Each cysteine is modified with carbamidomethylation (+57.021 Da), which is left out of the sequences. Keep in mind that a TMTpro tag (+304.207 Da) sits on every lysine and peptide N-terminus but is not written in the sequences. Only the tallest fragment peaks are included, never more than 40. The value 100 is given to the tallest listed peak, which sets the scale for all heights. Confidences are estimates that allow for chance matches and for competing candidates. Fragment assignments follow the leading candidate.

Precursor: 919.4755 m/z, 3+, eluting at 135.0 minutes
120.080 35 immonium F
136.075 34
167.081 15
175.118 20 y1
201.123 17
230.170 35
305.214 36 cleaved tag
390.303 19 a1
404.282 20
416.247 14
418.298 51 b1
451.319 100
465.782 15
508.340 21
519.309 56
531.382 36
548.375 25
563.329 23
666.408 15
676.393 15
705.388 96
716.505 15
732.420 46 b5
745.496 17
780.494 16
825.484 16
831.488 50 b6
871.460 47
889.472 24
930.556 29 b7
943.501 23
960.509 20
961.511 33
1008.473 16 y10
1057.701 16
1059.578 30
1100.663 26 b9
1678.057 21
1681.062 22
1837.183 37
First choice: LAGADVVLGVEMTSTGEVAGFGESR (prob. 0.90)
Mods: only the fixed ones
Elemental formula: C112[13C]7H195N29[15N]2O41S
Calculated monoisotopic mass: 2755.4023 Da
Mass error: +0.9 ppm
Matched intensity: 27%
Bonds covered: 7 of 24
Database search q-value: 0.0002
Taxon: Mus musculus

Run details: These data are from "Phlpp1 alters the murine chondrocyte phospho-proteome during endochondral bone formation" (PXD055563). Biological source: Mus musculus. The sample: material: chondrocytes; extract: total protein (unenriched); fraction: 02. The peptides come from proteins digested with trypsin. Instrument | Orbitrap Fusion Lumos.